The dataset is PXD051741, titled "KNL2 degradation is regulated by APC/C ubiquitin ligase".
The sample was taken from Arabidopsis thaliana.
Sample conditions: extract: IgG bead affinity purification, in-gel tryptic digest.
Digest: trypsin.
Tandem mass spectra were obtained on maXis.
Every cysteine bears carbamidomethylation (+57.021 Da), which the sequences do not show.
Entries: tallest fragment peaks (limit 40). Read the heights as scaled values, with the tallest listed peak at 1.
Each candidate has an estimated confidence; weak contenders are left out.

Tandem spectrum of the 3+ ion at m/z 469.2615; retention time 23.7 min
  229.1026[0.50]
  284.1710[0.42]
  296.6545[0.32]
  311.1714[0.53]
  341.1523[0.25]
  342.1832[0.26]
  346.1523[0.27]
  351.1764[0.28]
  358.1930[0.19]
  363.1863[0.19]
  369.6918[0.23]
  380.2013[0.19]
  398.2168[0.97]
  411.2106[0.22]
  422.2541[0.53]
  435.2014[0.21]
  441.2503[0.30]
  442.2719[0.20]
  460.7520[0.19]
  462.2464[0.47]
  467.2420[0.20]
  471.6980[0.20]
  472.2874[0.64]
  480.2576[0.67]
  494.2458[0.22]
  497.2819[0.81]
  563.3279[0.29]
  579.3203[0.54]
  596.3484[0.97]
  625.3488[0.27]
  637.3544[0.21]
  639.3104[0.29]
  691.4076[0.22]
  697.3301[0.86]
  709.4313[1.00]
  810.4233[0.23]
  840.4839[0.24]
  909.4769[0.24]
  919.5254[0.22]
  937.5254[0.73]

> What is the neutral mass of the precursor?
Subtract 1.00728 from the m/z and multiply the result by 3: 1404.763 Da.

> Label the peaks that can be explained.
284.1710 y2; 341.1523 b4; 342.1832 int PMI; 351.1764 int VNH; 380.2013 y3-H2O; 398.2168 y3; 441.2503 int PMIV; 460.7520 y8-NH3 2+; 480.2576 y4-NH3; 497.2819 y4; 579.3203 y5-NH3; 596.3484 y5; 697.3301 b7; 709.4313 y6; 810.4233 b8; 840.4839 y7; 909.4769 b9; 937.5254 y8

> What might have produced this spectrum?
GPGEKPMIVVNHK
Confidence: 90%
Other candidates: none

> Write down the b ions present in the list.
b4, b7, b8 and b9.

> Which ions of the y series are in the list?
y2, y3, y4, y5, y6, y7 and y8.

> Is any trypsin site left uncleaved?
Zero.